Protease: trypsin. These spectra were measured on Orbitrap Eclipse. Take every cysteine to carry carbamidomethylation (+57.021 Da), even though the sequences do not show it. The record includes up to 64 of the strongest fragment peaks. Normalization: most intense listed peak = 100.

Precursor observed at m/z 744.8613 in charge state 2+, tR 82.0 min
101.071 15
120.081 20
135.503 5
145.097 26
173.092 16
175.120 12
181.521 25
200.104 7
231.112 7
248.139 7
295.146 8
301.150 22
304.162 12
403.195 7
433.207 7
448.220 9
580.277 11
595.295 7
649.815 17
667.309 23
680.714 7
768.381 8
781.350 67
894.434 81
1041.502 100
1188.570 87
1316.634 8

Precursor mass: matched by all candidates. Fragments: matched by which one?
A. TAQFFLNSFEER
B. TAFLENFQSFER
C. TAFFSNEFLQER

A, peptide TAQFFLNSFEER. Matched b and y fragment ions: 14 for A, 4 for B and 4 for C.

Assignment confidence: 0.99
Peaks accounted for: imm Q at 101.071, imm F at 120.081, a2 at 145.097, b2 at 173.092, y1 at 175.120, int(AQ) at 200.104, int(FF) at 295.146, b3 at 301.150, y2 at 304.162, y3 at 433.207, b4 at 448.220, y4 at 580.277, b5 at 595.295, y10-H2O^2 at 649.815, y5 at 667.309, y6 at 781.350, y7 at 894.434, y8 at 1041.502, y9 at 1188.570, y10 at 1316.634